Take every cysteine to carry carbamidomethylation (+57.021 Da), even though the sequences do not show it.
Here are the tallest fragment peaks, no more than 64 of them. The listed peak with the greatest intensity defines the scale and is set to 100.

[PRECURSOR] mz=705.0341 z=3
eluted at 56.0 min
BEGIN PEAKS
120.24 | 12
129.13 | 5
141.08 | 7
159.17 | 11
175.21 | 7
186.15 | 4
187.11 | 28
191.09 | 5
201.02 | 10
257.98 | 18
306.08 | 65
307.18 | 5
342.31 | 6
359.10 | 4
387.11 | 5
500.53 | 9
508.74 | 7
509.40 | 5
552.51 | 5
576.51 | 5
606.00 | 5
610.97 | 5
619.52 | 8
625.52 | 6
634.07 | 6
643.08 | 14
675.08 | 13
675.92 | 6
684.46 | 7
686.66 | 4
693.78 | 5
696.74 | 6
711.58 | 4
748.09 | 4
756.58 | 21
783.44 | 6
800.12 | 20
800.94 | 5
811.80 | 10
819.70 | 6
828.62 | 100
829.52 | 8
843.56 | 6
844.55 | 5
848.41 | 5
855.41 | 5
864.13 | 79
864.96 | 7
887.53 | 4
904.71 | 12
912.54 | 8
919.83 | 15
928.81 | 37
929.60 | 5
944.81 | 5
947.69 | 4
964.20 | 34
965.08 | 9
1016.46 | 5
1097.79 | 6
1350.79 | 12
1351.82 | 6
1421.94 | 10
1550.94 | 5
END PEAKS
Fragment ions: 159.17 a2 | 175.21 y1 | 187.11 b2 | 257.98 b3 | 306.08 y2 | 359.10 a4 | 387.11 b4 | 500.53 y8++ | 625.52 y10++ | 643.08 y17+++ | 675.08 y11++ | 684.46 b13++ | 756.58 y12++ | 800.12 y13++ | 828.62 y14++ | 843.56 y7 | 864.13 y15++ | 904.71 b17++ | 919.83 y16-H2O++ or y16-NH3++ | 928.81 y16++ | 964.20 y17++
Sequence: GEAEAGSYVLHRPLVIDMR
Conf.: 99%
Not ruled out: n/a
Molecular formula: C92H149N27O28S
Backbone bonds with an ion: 13 of 18
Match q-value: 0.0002
Protein: DNA-binding protein, putative transcriptional regulator (KEC54_09040, A0A2N9AUM7)
Species: Methylorubrum extorquens
Observed mass: 2112.080 Da
Residues whose order the peaks leave open: G1-E2, L10-H11, L14-D17

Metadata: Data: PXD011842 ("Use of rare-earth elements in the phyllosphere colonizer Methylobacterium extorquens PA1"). The sample analysed here came from Methylorubrum extorquens PA1. Experimental condition: strain: PA1; material: bacterial cells. Protease: trypsin. Acquisition: HCD on Orbitrap Fusion. Expect fragment mass errors of up to 0.5 m/z.